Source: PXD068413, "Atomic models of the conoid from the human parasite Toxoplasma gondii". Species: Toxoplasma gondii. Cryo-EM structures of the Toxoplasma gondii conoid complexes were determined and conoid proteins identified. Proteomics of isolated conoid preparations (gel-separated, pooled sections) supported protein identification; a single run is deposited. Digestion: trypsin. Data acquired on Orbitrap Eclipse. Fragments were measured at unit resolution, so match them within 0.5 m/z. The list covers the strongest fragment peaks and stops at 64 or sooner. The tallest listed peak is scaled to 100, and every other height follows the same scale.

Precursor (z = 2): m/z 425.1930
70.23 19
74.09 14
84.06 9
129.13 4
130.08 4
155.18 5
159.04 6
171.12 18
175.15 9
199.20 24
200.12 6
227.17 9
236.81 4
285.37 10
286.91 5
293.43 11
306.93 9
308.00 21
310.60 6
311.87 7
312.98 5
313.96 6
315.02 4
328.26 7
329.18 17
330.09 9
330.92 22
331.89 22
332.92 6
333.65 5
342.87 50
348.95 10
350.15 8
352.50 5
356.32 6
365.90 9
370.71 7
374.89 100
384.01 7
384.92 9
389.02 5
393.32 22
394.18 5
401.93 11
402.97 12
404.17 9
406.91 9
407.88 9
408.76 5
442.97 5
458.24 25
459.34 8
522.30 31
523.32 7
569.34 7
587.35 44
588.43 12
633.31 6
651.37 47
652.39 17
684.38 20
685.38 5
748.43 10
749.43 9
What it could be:
- TPEEM(ox)AR - 99%
Modifications: oxidation on M5
Formula: C33H56N10O14S
Calculated mass: 848.3698 Da
Bond coverage: 5 of 6
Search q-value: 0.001
Protein match: Transmembrane protein (TGME49_229920, A0A125YS26)
Protein positions: 224-230
Neutral mass: 848.371 Da
Order taken from the database: M5-A6
Matched peaks:
y1	175.15
y3	393.32
y4	522.30
y5	651.37
y6	748.43
y6²⁺	374.89
b2	199.20
b3	328.26
y5-H2O	633.31
a1	74.09
a2	171.12
imm. P	70.23
y3 iso1	394.18
y4 iso1	523.32
y5 iso1	652.39